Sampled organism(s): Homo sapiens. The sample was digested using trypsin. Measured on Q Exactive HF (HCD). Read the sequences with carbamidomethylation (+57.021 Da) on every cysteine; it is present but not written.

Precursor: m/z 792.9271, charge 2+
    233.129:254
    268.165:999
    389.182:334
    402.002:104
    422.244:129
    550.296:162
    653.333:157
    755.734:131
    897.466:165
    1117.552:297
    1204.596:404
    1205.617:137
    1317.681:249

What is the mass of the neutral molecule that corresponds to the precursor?
1583.840 Da, i.e. (m/z − 1.00728) × 2.

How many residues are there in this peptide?
13 residues.

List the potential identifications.
PAVLSGYFK[+72.0211]QFQK - fairly high, 90%

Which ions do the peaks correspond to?
  268.165 b3
  1204.596 y9
  1117.552 y8
  1317.681 y10
  550.296 y4
  422.244 y3